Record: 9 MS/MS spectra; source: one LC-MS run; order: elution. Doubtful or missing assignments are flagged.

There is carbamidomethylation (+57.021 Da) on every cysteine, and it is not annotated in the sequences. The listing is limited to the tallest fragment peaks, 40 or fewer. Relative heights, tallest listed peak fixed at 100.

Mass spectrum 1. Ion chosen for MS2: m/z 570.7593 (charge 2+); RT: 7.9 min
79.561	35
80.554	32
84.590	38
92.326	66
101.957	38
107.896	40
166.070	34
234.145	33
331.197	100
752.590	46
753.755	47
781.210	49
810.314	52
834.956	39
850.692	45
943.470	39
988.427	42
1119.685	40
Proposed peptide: RNYTCDPSK
Estimated confidence: 90%
Mods: only the fixed ones
Backbone bonds with an ion: 2 of 8
Order not shown by the fragments: R1-D6, S8-K9
What each peak is: y2 (234.145), y3 (331.197), b6 (810.314)

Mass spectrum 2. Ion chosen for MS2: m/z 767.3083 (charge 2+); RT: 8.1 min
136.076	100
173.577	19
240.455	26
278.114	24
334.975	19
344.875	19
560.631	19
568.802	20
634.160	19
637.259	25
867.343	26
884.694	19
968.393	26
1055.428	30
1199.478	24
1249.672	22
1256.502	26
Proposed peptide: YNGGSSTTESACGDK
Estimated confidence: 90%
Mods: only the fixed ones
Backbone bonds with an ion: 6 of 14
Order not shown by the fragments: Y1-N2, G4-S6, T8-E9, S10-A11, C12-K15
What each peak is: Imm-Y (136.076), b2 (278.114), y6 (637.259), y8 (867.343), y9 (968.393), b11 (1055.428), y12 (1199.478), y13 (1256.502)

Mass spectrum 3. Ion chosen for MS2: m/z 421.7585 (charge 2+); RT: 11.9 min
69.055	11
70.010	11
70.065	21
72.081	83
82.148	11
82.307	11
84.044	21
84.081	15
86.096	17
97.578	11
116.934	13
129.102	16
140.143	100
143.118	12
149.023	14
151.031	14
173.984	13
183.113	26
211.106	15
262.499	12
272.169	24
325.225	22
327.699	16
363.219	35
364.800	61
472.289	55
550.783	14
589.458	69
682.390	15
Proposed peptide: KEILSPR
Estimated confidence: 90%
Mods: none
Backbone bonds with an ion: 2 of 6
Order not shown by the fragments: K1-I3, L4-S5, P6-R7
What each peak is: Imm-P (70.065), Imm-E-H2O (84.044), Imm-K-NH3 (84.081), Imm-L/I (86.096), y2 (272.169), y4 (472.289)

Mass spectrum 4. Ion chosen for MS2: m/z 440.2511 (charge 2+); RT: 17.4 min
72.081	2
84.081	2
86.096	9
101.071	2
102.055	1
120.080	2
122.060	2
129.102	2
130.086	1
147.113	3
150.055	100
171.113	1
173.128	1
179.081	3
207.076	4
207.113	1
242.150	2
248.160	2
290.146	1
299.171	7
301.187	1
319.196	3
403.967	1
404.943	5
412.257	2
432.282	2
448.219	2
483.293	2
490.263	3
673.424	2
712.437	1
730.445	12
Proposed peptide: YLNGIATK
Estimated confidence: 90%
Mods: none
Backbone bonds with an ion: 4 of 7
Order not shown by the fragments: Y1-G4
What each peak is: Imm-K-NH3 (84.081), Imm-L/I (86.096), y1-H2O (129.102), y1-NH3 (130.086), y1 (147.113), y2 (248.160), y3-H2O (301.187), y3 (319.196), y4 (432.282), b4 (448.219)

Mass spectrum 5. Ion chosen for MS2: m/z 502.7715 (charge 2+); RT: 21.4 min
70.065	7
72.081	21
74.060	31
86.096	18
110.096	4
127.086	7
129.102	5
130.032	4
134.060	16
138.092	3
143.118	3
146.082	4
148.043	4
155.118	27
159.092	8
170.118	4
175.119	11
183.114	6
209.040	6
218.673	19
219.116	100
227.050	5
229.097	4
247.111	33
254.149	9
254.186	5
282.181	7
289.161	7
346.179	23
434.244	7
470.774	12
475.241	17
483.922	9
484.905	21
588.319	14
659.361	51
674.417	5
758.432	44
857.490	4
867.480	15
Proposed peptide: M[+15.9949]VVALWNR
Estimated confidence: 99%
Mods: oxidation on M1
Backbone bonds with an ion: 7 of 7
Order not shown by the fragments: none
What each peak is: Imm-V (72.081), Imm-L/I (86.096), Imm-W (159.092), y1 (175.119), b2-CH4SO (183.114), a2 (219.116), b2-H2O (229.097), b2 (247.111), b3-CH4SO (282.181), y2 (289.161), b3 (346.179), precursor-CH4SO(2+) (470.774), y3 (475.241), y4 (588.319), y5 (659.361), y6 (758.432), y7 (857.490)

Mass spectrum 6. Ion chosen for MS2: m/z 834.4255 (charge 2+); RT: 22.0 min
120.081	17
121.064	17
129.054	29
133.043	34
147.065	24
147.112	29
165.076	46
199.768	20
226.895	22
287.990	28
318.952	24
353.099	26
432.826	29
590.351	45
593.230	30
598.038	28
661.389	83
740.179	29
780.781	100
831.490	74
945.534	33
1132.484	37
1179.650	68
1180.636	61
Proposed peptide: IGGTCSFNGLATQTIK
Estimated confidence: 90%
Mods: only the fixed ones
Backbone bonds with an ion: 6 of 15
Order not shown by the fragments: I1-C5, S6-F7, G9-L10, T12-I15
What each peak is: Imm-F (120.081), Imm-C(cam) (133.043), y1 (147.112), y5 (590.351), y6 (661.389), y8 (831.490), y9 (945.534), y11 (1179.650)

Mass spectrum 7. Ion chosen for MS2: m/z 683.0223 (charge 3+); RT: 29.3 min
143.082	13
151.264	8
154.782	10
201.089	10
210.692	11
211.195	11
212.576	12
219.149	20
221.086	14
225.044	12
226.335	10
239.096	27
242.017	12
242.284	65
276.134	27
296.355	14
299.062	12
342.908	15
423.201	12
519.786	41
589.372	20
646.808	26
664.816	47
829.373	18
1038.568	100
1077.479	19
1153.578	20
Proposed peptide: STFGAFVAIDPSHQTISLR
Estimated confidence: 60%
Other possibilities: none of these, 40%
What each peak is: FGA internal (276.134), FGAF internal (423.201), y9(2+) (519.786), y5 (589.372), y9 (1038.568), y10 (1153.578)

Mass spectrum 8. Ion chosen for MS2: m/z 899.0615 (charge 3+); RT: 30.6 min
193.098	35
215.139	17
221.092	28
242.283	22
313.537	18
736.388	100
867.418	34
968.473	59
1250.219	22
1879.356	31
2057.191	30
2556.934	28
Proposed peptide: GYLYDGDHCEFGVDVTMPSLYEK
Estimated confidence: 60%
Other possibilities: none of these, 40%
What each peak is: a2 (193.098), b2 (221.092), y6 (736.388), y7 (867.418), y8 (968.473)

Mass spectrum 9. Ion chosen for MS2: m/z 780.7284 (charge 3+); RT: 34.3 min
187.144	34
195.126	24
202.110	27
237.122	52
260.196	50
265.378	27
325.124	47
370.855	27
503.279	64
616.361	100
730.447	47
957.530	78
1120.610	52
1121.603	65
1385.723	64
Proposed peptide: LTGGVDENGITYYNNLINELK
Estimated confidence: 90%
Mods: none
Backbone bonds with an ion: 6 of 20
Order not shown by the fragments: L1-Y12, N14-L16, L20-K21
What each peak is: a2 (187.144), y3(2+) (195.126), y2 (260.196), y4 (503.279), y5 (616.361), y8 (957.530), y9 (1120.610)

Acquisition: Conditions of this sample: organism: Arabidopsis thaliana; strain: Columbia; material: native 2D gel piece of submerged culture medium; genotype: wild type; medium: B5 liquid medium with 1% sucrose; extract: in-gel Lys-C/trypsin digest. Enzyme used for proteolysis: trypsin. Acquired on Q Exactive with HCD.